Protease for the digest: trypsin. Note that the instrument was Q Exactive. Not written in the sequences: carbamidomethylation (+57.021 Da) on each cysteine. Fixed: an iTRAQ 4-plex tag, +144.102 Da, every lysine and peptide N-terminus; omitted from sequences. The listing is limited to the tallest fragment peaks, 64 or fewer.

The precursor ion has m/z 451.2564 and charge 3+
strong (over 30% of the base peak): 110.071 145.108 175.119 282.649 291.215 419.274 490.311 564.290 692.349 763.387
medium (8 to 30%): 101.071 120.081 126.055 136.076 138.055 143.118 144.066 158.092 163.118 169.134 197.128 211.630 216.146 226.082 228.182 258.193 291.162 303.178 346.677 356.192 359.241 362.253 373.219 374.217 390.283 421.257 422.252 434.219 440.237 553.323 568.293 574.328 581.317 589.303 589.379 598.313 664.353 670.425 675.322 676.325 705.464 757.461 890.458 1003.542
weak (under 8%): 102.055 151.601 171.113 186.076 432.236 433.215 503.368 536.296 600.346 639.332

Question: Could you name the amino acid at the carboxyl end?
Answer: Lysine, i.e. K.

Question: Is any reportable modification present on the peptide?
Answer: Modifications to report: none.

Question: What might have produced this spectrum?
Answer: ASFNQAVAGAK
Reliability: high

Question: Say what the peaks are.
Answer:
mz,ion
291.215,y1
362.253,y2
419.274,y3
490.311,y4
589.379,y5
216.146,b1
303.178,b2
564.290,b4
692.349,b5
763.387,b6
432.236,b3-H2O
675.322,b5-NH3
422.252,a3
536.296,a4
664.353,a5
143.118,internal-AV-CO
171.113,internal-AV
101.071,Q immonium
120.081,F immonium
145.108,intact tag

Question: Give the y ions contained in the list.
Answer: y1, y2, y3, y4 and y5.

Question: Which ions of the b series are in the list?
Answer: b1, b2, b4, b5 and b6.